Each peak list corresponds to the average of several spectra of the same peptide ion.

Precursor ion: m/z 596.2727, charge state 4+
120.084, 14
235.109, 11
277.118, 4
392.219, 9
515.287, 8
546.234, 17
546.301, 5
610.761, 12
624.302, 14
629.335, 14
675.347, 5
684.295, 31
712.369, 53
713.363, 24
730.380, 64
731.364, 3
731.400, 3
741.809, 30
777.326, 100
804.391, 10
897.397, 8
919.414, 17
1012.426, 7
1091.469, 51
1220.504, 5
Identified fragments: y13^2 = 777.326, b7 = 730.380, b7-H2O = 712.369, y9 = 1091.469, y11^2 = 684.295, y12^2 = 741.809, b7-H2O iso1 = 713.363, y9^2 = 546.234, y7 = 919.414, F immonium = 120.084, b6 = 629.335, y10^2 = 610.761, y6 = 804.391, b5 = 515.287, y4 = 546.301, y10 = 1220.504, y5 = 675.347, int(FE) = 277.118
Candidate: ATKDVNTVADFEGDDEENKRE (99%)
Modified residues: none
Chemical formula: C97H152N28O42
Calculated monoisotopic mass: 2381.0619 Da
Intensity explained: 89%
Cleavages seen: 12 of 20

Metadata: The sample was prepared from Zea mays. Precursor fragmentation: CID.